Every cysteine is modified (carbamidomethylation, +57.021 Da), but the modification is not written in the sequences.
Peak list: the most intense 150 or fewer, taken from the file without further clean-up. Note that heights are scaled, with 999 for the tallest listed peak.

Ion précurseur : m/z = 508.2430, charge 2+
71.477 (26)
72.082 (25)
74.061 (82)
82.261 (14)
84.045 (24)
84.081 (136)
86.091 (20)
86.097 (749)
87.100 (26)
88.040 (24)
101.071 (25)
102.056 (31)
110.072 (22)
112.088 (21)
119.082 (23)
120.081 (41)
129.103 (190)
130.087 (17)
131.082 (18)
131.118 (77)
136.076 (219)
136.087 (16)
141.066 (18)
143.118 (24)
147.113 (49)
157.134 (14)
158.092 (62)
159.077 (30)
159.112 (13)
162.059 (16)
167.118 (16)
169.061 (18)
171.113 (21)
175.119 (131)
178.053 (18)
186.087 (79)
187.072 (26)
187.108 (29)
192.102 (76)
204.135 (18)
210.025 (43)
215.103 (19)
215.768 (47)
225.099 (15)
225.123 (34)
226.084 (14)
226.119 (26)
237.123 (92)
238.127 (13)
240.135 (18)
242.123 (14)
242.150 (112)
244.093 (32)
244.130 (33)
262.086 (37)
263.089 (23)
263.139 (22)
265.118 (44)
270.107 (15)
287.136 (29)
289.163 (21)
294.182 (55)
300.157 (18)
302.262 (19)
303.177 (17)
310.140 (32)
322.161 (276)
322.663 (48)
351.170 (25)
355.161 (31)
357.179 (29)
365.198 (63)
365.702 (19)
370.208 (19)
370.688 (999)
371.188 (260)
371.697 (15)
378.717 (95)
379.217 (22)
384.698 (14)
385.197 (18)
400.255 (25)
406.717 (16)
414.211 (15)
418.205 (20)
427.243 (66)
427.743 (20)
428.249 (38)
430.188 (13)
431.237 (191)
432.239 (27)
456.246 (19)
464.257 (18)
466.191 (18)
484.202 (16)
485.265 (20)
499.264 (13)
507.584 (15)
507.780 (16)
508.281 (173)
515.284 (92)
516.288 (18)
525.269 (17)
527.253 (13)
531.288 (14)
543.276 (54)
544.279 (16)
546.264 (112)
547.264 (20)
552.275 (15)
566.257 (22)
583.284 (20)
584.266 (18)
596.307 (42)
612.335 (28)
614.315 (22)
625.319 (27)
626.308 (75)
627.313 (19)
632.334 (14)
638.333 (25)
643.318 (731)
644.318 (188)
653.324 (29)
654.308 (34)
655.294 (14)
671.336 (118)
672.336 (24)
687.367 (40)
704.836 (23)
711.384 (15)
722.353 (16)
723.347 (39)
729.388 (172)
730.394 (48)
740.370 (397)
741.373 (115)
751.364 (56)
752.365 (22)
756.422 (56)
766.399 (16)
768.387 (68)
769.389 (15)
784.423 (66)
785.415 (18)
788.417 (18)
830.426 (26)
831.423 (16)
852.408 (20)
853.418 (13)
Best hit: YTGTELM(+15.99)GK (0.98)
PTMs: oxidation on M7; Error: +2.2 ppm; Matched intensity: 22%; Cleavages seen: 6 of 8; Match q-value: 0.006; Precursor neutral mass: 1014.471 Da; Residues the ladder does not order: G3-E5
Interpreted peaks: 86.097 (immonium L/I), 136.076 (immonium Y), 129.103 (y1-H2O), 84.081 (immonium K-NH3), 237.123 (a2), 74.061 (immonium T), 751.364 (y7), 147.113 (y1), 265.118 (b2), 687.367 (y7-CH4SO), 102.056 (immonium E), 187.108 (y2-NH3), 87.100 (immonium L/I 13C), 400.255 (y4-CH4SO), 351.170 (y3), 84.045 (immonium E-H2O), 752.365 (y7 13C), 852.408 (y8), 418.205 (y8-NH3^2), 788.417 (y8-CH4SO), 464.257 (y4), 204.135 (y2), 130.087 (y1-NH3), 853.418 (y8 13C), 238.127 (a2 13C)

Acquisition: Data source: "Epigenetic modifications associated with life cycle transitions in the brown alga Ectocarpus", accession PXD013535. Source species: Ectocarpus siliculosus. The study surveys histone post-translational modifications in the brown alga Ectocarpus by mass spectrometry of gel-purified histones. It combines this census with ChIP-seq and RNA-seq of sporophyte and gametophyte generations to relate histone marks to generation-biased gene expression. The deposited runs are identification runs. Conditions of this sample: strain: Ec32; material: histones from isolated nuclei; extract: acid-extracted histones, SDS-PAGE gel band, protease digest. Proteolytic enzyme: trypsin. Spectra were recorded on Q Exactive HF-X using HCD fragmentation.